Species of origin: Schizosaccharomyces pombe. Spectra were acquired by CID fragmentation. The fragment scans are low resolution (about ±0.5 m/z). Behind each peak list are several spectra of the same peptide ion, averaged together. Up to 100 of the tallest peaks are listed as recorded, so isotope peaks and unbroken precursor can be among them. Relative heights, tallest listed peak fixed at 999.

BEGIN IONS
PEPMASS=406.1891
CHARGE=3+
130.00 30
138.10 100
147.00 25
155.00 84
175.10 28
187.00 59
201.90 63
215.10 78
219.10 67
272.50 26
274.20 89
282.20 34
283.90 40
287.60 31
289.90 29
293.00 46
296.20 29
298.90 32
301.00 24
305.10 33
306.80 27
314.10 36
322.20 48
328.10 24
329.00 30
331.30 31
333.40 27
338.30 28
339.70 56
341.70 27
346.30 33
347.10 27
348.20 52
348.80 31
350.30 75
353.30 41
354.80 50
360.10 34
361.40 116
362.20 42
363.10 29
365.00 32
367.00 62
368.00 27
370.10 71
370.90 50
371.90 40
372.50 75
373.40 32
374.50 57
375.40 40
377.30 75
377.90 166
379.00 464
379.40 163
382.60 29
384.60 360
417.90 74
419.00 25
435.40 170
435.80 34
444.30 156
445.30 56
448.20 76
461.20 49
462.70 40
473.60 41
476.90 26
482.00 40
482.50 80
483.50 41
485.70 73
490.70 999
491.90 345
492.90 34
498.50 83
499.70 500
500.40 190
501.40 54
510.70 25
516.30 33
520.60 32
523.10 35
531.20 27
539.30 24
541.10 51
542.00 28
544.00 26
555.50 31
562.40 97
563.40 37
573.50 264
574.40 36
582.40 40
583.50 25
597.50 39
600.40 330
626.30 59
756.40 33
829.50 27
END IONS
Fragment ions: [(361.40, "y2"), (562.40, "y4"), (756.40, "y6"), (379.00, "y6^2"), (435.40, "y7^2"), (499.70, "y8^2"), (573.50, "y9^2"), (219.10, "b2"), (348.20, "b3"), (563.40, "y4+i")]
Putative IDs:
1. AM[Oxidation]ELGHNSWR - 99%
Modifications: oxidation on M2 | Formula: C51H77N17O16S | Monoisotopic mass: 1215.5455 Da | Bond coverage: 6 of 9 | Protein's organism: Schizosaccharomyces pombe | Residues the ladder does not order: G5-H6, N7-S8, W9-R10